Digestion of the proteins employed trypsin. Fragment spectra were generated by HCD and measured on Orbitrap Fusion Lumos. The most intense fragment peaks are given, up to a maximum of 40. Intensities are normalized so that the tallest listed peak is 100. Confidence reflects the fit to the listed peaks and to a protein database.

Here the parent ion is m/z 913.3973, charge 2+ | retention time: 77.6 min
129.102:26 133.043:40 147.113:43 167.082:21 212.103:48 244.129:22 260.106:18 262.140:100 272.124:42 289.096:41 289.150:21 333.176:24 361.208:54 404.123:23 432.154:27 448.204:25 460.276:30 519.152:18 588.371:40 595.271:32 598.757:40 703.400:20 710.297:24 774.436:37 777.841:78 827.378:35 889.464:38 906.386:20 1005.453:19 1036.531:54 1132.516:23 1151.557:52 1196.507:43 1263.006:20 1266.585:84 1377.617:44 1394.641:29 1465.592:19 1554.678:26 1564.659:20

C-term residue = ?
Lysine, K.

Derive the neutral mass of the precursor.
1824.780 Da, calculated as (m/z − 1.00728) × 2.

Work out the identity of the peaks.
{"147.113": "y1", "262.140": "y2", "361.208": "y3", "460.276": "y4", "588.371": "y5", "703.400": "y6", "774.436": "y7", "889.464": "y8", "1036.531": "y9", "1151.557": "y10", "1266.585": "y11", "1394.641": "y12", "1554.678": "y13", "777.841": "y13 2+", "827.378": "y14 2+", "272.124": "b3", "432.154": "b4", "1465.592": "b13", "1564.659": "b14", "129.102": "y1-H2O", "1377.617": "y12-NH3", "244.129": "a3", "260.106": "int VC(cam)", "289.096": "int C(cam)Q", "404.123": "int C(cam)QD", "519.152": "int C(cam)QDD", "133.043": "Imm-C(cam)"}

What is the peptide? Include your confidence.
GDVC(cam)QDDFDADKVVDK
Confidence: 99%

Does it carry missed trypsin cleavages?
1; cleavage was missed after K12.